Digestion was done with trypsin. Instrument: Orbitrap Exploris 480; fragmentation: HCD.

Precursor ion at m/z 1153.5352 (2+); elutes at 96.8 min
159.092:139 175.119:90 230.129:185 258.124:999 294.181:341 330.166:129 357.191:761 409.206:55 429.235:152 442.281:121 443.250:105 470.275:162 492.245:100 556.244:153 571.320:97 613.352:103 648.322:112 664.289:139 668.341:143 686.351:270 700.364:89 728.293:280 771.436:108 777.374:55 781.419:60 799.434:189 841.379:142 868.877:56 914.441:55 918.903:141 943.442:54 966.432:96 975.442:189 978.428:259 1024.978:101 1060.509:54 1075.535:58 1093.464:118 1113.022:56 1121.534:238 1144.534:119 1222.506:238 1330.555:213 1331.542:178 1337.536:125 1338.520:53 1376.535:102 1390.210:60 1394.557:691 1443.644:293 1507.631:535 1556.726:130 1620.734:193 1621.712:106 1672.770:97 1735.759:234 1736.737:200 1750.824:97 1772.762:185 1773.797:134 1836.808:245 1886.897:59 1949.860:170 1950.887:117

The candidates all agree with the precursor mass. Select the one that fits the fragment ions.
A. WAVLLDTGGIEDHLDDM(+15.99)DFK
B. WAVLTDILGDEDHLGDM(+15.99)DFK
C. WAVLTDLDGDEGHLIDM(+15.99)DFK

B.

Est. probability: 99%
What each peak is: 159.092 [imm W] | 230.129 [a2+] | 258.124 [b2+] | 294.181 [y2+] | 330.166 [int LTD] | 357.191 [b3+] | 409.206 [y3+] | 429.235 [int VLTD] | 442.281 [a4+] | 443.250 [int LTDI] | 470.275 [b4+] | 492.245 [y4-CH4SO+] | 556.244 [y4+] | 571.320 [b5+] | 664.289 [y6-CH4SO+] | 668.341 [b6-H2O+] | 686.351 [b6+] | 728.293 [y6+] | 771.436 [a7+] | 777.374 [y7-CH4SO+] | 781.419 [b7-H2O+] | 799.434 [b7+] | 841.379 [y7+] | 914.441 [y8-CH4SO+] | 918.903 [y16++] | 943.442 [y17-CH4SO++] | 966.432 [y17-H2O++] | 975.442 [y17++] | 978.428 [y8+] | 1024.978 [y18++] | 1060.509 [y19++] | 1093.464 [y9+] | 1121.534 [parent-CH4SO++] | 1144.534 [parent-H2O++] | 1222.506 [y10+] | 1330.555 [y12-CH4SO+] | 1337.536 [y11+] | 1376.535 [y12-H2O+] | 1394.557 [y12+] | 1443.644 [y13-CH4SO+] | 1507.631 [y13+] | 1556.726 [y14-CH4SO+] | 1620.734 [y14+] | 1735.759 [y15+] | 1750.824 [b16+] | 1836.808 [y16+] | 1949.860 [y17+]